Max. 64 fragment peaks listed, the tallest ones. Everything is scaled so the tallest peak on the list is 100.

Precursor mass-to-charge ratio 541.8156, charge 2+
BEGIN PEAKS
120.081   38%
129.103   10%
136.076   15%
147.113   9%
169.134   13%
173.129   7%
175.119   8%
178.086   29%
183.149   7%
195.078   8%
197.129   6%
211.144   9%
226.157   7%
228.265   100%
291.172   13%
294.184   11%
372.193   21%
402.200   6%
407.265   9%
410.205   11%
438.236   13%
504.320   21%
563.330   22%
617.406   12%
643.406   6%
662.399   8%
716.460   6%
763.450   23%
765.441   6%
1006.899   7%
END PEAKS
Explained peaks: y1 +K = 147.113, y2 +F = 294.184, y3 +L = 407.265, y4 +P = 504.320, y5 +L = 617.406, y1-H2O = 129.103, b2-H2O = 195.078, immonium F = 120.081
First choice: (pyro)-QTGPVLPLFK
Estimated confidence: 99%
Modified residues: cyclisation to pyroglutamate on the N-terminus
Formula: C53H83N11O13
Calculated monoisotopic mass: 1081.6172 Da
Precursor mass error: -0.5 ppm
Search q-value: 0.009
Protein match: Filamin-A isoform X6 (LOC112459901, A0A6J1QE50)
Residues: 2436-2445

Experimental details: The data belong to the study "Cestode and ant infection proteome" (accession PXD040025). The sample was sourced from Temnothorax nylanderi. The proteins had been digested by trypsin. Instrument and fragmentation method: Q Exactive HF, HCD.